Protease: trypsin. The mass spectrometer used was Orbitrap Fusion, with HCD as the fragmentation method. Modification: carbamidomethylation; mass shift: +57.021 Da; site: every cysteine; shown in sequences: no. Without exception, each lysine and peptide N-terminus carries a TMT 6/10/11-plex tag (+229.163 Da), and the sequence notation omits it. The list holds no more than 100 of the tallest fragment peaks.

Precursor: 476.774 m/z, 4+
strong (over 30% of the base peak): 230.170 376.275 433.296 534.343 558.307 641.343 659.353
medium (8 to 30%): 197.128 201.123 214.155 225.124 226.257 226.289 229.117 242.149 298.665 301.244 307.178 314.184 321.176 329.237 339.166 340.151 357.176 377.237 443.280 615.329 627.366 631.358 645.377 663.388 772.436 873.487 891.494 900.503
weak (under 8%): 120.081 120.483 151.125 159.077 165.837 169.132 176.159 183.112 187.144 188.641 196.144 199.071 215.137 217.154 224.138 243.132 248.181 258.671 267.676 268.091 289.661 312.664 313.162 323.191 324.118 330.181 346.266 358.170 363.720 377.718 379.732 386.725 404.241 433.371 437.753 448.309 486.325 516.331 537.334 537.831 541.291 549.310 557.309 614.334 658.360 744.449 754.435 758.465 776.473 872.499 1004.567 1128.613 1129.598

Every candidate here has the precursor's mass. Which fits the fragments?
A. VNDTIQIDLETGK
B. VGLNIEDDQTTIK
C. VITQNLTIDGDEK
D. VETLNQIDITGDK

Candidate A.

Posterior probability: 0.99
Assignments:
m/z 433.296: y2
m/z 558.307: b3
m/z 659.353: b4
m/z 534.343: y3
m/z 376.275: y1
m/z 230.170: cleaved tag
m/z 641.343: b4-H2O
m/z 443.280: b2
m/z 645.377: y4-H2O
m/z 329.237: b1
m/z 772.436: b5
m/z 197.128: int(TI-H2O)
m/z 214.155: int(IQ-CO)
m/z 201.123: int(ID-CO)
m/z 900.503: b6
m/z 663.388: y4
m/z 229.117: int(ID)
m/z 357.176: int(QID)
m/z 242.149: int(IQ)
m/z 225.124: int(LE-H2O)
m/z 891.494: y6
m/z 631.358: a4
m/z 301.244: a1
m/z 873.487: y6-H2O
m/z 1128.613: b8
m/z 744.449: a5
m/z 516.331: y3-H2O
m/z 267.676: y3(2+)
m/z 323.191: y4-H2O(2+)
m/z 243.132: int(LE)
m/z 754.435: b5-H2O
m/z 758.465: y5-H2O
m/z 776.473: y5
m/z 872.499: a6
m/z 159.077: int(TG)
m/z 1004.567: y7
m/z 215.137: int(TI)
m/z 379.732: y5-H2O(2+)
m/z 217.154: y2(2+)
m/z 188.641: y1(2+)
m/z 187.144: int(TI-CO)
m/z 258.671: y3-H2O(2+)